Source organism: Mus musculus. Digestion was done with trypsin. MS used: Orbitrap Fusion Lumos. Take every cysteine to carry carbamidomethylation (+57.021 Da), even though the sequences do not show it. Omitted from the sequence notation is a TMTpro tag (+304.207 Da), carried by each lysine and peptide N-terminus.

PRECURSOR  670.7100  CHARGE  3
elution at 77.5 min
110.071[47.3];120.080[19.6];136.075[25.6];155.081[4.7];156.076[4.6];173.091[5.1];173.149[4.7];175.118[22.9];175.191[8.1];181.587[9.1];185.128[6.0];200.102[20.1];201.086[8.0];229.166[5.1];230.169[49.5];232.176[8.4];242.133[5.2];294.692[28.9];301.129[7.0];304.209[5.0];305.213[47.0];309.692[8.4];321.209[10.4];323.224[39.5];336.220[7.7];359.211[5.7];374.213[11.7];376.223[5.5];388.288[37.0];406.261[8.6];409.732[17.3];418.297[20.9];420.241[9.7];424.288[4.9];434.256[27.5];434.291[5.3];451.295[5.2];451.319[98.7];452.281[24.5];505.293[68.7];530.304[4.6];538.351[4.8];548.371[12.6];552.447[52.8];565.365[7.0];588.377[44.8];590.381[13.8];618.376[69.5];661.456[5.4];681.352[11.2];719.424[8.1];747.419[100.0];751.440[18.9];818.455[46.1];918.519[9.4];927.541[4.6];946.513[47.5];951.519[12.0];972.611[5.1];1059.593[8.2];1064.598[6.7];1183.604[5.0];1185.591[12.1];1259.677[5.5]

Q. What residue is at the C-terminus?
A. Lysine, K.

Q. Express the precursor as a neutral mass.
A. The m/z less the proton mass (1.00728), all multiplied by 3, is 2009.108 Da.

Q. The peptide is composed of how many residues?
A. Its length is 12 residues.

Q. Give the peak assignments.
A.
m/z 110.071: immonium H
m/z 136.075: immonium Y
m/z 173.091: int. EA-CO
m/z 185.128: int. AI
m/z 200.102: int. AQ
m/z 201.086: int. EA
m/z 294.692: y2(2+)
m/z 301.129: int. YH
m/z 305.213: whole tag
m/z 376.223: y3(2+)
m/z 406.261: a1
m/z 434.256: b1
m/z 434.291: y1-NH3
m/z 451.319: y1
m/z 505.293: b2
m/z 588.377: y2
m/z 590.381: a3
m/z 618.376: b3
m/z 719.424: a4
m/z 747.419: b4
m/z 751.440: y3
m/z 818.455: b5
m/z 918.519: a6
m/z 946.513: b6
m/z 951.519: y5
m/z 1059.593: b7
m/z 1064.598: y6
m/z 1259.677: b9

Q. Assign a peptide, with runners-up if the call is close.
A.
- EAIEAQLAEYHK: 99%

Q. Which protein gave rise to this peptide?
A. Kinetochore protein NDC80 homolog (Ndc80, Q9D0F1), residues 406 to 417.